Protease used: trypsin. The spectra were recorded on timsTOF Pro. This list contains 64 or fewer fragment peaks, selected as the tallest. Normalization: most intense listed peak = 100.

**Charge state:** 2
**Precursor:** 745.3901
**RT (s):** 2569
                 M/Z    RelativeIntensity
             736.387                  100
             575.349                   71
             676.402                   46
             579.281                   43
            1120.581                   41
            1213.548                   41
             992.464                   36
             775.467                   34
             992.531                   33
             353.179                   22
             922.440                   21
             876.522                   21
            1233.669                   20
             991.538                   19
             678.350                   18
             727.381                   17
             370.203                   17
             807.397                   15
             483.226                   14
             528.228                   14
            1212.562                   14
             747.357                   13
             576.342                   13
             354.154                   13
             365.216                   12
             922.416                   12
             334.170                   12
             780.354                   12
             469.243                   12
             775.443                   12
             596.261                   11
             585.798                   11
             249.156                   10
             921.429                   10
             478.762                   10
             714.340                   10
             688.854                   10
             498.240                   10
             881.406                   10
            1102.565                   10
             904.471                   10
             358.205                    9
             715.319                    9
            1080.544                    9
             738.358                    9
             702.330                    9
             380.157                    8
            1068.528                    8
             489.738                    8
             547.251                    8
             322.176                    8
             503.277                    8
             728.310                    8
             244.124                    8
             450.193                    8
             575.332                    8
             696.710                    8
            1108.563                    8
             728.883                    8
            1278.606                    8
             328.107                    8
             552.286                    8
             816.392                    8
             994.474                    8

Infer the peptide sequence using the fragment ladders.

Precursor at m/z 745.3901 and 2+, hence neutral mass 1488.766 Da.

In the y series, reading runs from the C-terminus and begins at water plus a proton (19.018):
y 365.216: +346.198 = a stretch of undetermined residues
y 575.349: +210.133 = possibly L/I + P (order not shown)
y 676.402: +101.053 = T
y 775.467: +99.065 = V
y 876.522: +101.055 = T
y 991.538: +115.016 = D
y 1120.581: +129.043 = E
y 1233.669: +113.088 = L/I
From the final y ion to the whole peptide (MH+): 256.10 = a mass that would fit Q + Q

The b-ion series, read from the N-terminus, with a start of 1.007 (one proton):
b 370.203: +369.196 = a stretch of undetermined residues
b 715.319: +345.116 = a stretch of undetermined residues

Putting the steps together: [gap 256.10]LEDTVT[gap 210.133][gap 346.198]. This is not a full sequence. Each L may be isoleucine.

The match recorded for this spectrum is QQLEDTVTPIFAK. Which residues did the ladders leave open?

256.10 Da is QQ, whose residues add up to 256.117.
210.133 Da is PI, whose residues add up to 210.137.
346.198 Da is FAK, whose residues add up to 346.200.
Peptide mass: 1488.782 Da (calculated).

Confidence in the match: firm
Marked peaks: [(353.18, "b(3)-17"), (365.22, "y(3)"), (370.20, "b(3)"), (552.29, "y(10)-17(2+)"), (575.35, "y(5)"), (596.26, "b(5)-18"), (676.40, "y(6)"), (715.32, "b(6)"), (736.39, "parent-18(2+)"), (775.47, "y(7)"), (876.52, "y(8)"), (991.54, "y(9)"), (994.47, "b(9)-18"), (1102.57, "y(10)-18"), (1120.58, "y(10)"), (1233.67, "y(11)")]
Looks chimeric with: YLGYANEVGEAFR [z=2] - y(5) 579.28, y(6) 678.35, y(7) 807.40, y(11) 1212.56